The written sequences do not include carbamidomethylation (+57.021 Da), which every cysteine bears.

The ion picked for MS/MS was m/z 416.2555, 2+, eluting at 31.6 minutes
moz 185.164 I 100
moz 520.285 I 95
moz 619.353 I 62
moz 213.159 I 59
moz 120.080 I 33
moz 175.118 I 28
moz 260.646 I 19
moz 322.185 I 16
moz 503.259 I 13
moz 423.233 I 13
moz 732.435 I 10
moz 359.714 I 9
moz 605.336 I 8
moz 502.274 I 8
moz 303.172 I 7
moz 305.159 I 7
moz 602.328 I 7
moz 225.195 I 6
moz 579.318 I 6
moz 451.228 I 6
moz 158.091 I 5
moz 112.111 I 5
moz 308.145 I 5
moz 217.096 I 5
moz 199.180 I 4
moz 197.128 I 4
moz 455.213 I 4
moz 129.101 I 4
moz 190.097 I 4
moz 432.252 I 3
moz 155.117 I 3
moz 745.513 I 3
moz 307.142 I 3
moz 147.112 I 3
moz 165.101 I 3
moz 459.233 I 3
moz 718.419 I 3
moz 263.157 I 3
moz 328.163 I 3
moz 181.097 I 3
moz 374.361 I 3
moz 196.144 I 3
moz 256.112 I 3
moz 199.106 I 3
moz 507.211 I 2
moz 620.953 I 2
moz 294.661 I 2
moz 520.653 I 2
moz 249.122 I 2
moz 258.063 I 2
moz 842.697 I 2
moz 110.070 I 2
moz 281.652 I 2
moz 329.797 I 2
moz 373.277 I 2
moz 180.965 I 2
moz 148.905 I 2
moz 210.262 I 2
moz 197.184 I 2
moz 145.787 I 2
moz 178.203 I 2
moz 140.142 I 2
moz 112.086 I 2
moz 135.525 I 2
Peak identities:
175.12: y1 +R
322.19: y2 +F
423.23: y3 +T
520.29: y4 +P
260.65: y4 2+
619.35: y5 +V
732.44: y6 +I
213.16: b2 +VI
158.09: y1-NH3
305.16: y2-NH3
502.27: y4-H2O
503.26: y4-NH3
602.33: y5-NH3
185.16: a2
181.10: int(PT-H2O)
197.13: int(VP)
199.11: int(PT)
249.12: int(TF)
112.09: R-NH3 immonium
120.08: F immonium
Suggested sequence: VIVPTFR
Match confidence: 99%
Not ruled out: -
PTMs: none
Formula: C40H66N10O9
Share of listed intensity explained: 76%
Cleavages seen: 6 of 6
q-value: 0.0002
From protein: ApaG domain protein (Fjoh_1758, A5FJ35)
Protein's organism: Flavobacterium johnsoniae
Neutral mass: 830.496 Da

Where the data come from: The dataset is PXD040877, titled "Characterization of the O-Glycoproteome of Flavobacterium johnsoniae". The sample was prepared from Flavobacterium johnsoniae UW101. Recorded for this sample: strain: UW101; material: soluble fraction; extract: SDS-PAGE gel bands, trypsin digest. Digestion: trypsin. Instrument = Orbitrap Fusion Lumos.